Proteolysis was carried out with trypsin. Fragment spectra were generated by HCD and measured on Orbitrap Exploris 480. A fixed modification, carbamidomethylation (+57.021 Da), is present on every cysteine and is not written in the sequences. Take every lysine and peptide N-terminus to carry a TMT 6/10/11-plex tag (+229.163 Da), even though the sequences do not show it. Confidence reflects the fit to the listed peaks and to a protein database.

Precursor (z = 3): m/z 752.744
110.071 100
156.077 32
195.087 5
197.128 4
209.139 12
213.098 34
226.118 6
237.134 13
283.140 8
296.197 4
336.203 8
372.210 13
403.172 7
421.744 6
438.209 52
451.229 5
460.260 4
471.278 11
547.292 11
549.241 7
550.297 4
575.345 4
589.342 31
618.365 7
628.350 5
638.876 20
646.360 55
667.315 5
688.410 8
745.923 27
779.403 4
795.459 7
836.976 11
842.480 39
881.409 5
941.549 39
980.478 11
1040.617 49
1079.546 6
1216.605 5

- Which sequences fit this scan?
  TESVPVVVHVVDVTQPQGH
Match confidence: 99%

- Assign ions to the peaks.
  156.077 = y1, 213.098 = y2, 438.209 = y4, 667.315 = y6, 881.409 = y8, 980.478 = y9, 1079.546 = y10, 1216.605 = y11, 460.260 = b2, 547.292 = b3, 646.360 = b4, 842.480 = b6, 941.549 = b7, 1040.617 = b8, 589.342 = b9++, 638.876 = b10++, 688.410 = b11++, 745.923 = b12++, 795.459 = b13++, 195.087 = y2-H2O, 549.241 = y5-NH3, 628.350 = b4-H2O, 836.976 = b14-H2O++, 618.365 = a4, 197.128 = int(VP), 209.139 = int(VH-CO), 226.118 = int(QP), 237.134 = int(VH), 283.140 = int(PQG), 296.197 = int(VPV), 336.203 = int(VVH), 451.229 = int(HVVD), 110.071 = Imm-H

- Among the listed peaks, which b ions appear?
  b2, b3, b4, b6, b7, b8, b9, b10, b11, b12 and b13.